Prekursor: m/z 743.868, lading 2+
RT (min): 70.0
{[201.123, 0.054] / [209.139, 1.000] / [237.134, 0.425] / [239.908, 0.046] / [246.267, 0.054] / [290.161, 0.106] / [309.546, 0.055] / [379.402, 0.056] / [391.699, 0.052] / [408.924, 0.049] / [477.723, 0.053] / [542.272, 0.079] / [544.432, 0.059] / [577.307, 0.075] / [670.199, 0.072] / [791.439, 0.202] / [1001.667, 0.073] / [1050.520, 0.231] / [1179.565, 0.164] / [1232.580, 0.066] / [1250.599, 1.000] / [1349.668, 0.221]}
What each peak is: 577.307 -> y4 | 791.439 -> y6 | 1050.520 -> y9 | 1179.565 -> y10 | 1250.599 -> y11 | 1349.668 -> y12 | 237.134 -> b2 | 1232.580 -> y11-18 | 290.161 -> b3-18 | 209.139 -> a2 | 201.123 -> TV internal
Putative peptide: HVAESGDTIW(+15.99)TVR, 0.70
Observed mass: 1485.721 Da

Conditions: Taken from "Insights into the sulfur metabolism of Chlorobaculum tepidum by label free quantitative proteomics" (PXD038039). In terms of species, the sample is from Chlorobaculum tepidum TLS. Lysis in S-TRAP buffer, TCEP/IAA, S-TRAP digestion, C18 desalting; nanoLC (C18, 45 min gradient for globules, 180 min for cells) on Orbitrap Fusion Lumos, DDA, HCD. Sample details: material: whole cell lysate; time: 20 hours post incubation. The peptides result from digestion with trypsin. Tandem mass spectra were obtained by HCD.